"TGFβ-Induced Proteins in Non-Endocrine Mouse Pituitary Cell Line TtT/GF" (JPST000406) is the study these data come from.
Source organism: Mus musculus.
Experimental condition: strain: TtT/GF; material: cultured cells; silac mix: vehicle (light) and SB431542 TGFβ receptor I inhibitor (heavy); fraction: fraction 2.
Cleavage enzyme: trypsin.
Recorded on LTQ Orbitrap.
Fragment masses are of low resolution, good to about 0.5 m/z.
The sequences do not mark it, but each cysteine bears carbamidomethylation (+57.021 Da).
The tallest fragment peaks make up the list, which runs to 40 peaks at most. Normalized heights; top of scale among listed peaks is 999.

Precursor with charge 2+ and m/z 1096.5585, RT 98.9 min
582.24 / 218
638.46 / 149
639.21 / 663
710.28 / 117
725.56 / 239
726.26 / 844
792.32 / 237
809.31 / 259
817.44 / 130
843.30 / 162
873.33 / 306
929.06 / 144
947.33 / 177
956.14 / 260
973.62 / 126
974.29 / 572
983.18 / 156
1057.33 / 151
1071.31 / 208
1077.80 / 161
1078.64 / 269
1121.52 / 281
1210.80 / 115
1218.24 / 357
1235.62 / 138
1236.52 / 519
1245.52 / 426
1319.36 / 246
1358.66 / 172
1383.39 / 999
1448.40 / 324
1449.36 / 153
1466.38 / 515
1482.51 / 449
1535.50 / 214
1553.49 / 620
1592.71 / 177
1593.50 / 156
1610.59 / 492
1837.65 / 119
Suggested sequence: ILQNIQVFDFTFSPEEMK[Label:13C(6)]
Reliability: 99%
Modifications: a heavy SILAC label on K18
Calculated monoisotopic mass: 2191.0967 Da
Protein match: Aldo-keto reductase family 1 member A1 (Akr1a1, Q9JII6)
Organism: Mus musculus
Order taken from the database: N4-I5, P14-K18
Marked peaks: 639.21 is y5 | 726.26 is y6 | 873.33 is y7 | 974.29 is y8 | 1121.52 is y9 | 1236.52 is y10 | 1383.39 is y11 | 1482.51 is y12 | 1610.59 is y13 | 1837.65 is y15 | 983.18 is y16++ | 582.24 is b5 | 710.28 is b6 | 809.31 is b7 | 1071.31 is b9 | 1218.24 is b10 | 1319.36 is b11 | 1466.38 is b12 | 1553.49 is b13 | 1592.71 is y13-H2O | 792.32 is b7-NH3 | 1535.50 is b13-H2O | 956.14 is b8 or y8-H2O